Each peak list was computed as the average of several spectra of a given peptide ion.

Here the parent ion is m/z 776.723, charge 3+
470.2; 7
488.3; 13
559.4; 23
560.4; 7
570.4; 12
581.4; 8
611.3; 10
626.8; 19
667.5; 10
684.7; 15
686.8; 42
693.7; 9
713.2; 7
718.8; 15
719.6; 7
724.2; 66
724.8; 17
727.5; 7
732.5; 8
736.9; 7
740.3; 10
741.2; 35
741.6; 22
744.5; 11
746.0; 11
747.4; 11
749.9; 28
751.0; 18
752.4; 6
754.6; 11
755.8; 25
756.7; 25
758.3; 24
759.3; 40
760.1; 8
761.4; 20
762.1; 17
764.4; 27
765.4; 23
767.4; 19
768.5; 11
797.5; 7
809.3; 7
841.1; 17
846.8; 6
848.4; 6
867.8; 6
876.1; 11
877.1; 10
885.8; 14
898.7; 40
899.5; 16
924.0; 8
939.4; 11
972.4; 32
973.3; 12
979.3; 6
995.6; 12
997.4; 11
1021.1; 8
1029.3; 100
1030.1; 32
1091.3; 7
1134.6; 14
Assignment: ASINM[+15.9949]DSIIDITVHQDAPPFK
Match probability: 0.99
Theoretical neutral mass: 2327.1467 Da
Intensity explained: 42%
Bond coverage: 13 of 20
Protein: Ceramide-binding protein svf1 (svf1, Q09885)
Taxon: Schizosaccharomyces pombe
Annotation:
- 488.3: y4
- 559.4: y5
- 560.4: y5 isotope
- 570.4: y10²⁺
- 626.8: y11²⁺
- 684.7: y12²⁺
- 686.8: y18³⁺ or b13-H2O²⁺
- 724.2: y19³⁺
- 741.2: y13²⁺
- 797.5: y14²⁺
- 841.1: y15²⁺
- 848.4: b8
- 885.8: b16²⁺
- 898.7: y16²⁺
- 939.4: y8
- 972.4: y17²⁺
- 1029.3: y18²⁺

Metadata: Organism(s): Schizosaccharomyces pombe. How were the ions fragmented? By CID. Fragment m/z values are accurate only to about 0.5.